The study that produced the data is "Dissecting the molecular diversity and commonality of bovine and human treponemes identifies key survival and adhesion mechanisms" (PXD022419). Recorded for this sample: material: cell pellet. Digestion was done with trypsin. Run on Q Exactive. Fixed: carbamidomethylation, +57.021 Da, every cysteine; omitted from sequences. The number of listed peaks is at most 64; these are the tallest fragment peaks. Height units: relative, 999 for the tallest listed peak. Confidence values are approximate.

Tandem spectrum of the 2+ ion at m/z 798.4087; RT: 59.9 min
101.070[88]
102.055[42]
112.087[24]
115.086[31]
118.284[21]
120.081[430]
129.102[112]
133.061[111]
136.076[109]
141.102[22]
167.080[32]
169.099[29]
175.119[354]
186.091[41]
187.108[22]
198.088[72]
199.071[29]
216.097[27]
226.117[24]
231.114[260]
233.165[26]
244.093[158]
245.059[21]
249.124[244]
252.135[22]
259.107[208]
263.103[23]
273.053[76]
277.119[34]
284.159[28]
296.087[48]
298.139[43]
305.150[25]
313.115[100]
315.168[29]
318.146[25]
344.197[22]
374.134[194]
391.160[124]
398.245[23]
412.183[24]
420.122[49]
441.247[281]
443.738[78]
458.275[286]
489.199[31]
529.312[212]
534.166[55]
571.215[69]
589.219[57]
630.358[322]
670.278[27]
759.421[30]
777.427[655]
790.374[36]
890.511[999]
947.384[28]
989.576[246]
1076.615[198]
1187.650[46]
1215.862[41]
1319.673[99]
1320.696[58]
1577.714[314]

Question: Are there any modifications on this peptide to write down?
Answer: No, none to report.

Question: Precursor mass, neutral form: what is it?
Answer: Neutral mass = 2 × (m/z − 1.00728) = 1594.803 Da.

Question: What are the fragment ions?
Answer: 175.119 -> y1, 458.275 -> y4, 529.312 -> y5, 630.358 -> y6, 777.427 -> y7, 890.511 -> y8, 989.576 -> y9, 1076.615 -> y10, 277.119 -> b2, 344.197 -> y3-NH3, 441.247 -> y4-NH3, 759.421 -> y7-H2O, 1187.650 -> y11-NH3, 259.107 -> b2-H2O, 374.134 -> b3-H2O, 589.219 -> b5-H2O, 102.055 -> a1, 249.124 -> a2, 141.102 -> AP-CO internal, 169.099 -> AP internal, 187.108 -> SV internal, 198.088 -> QS-H2O internal, 216.097 -> QS internal, 244.093 -> DQ internal, 263.103 -> FD internal, 284.159 -> PSV internal, 315.168 -> QSV internal, 391.160 -> FDQ internal, 101.070 -> immonium Q, 112.087 -> immonium R-NH3, 120.081 -> immonium F

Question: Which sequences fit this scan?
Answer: EFDQSVIFTAPSVR [99%]

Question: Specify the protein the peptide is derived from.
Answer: Elongation factor 4 (lepA, A0A0B7GSE2, Treponema phagedenis), residues 361 to 374.

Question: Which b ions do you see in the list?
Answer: b2.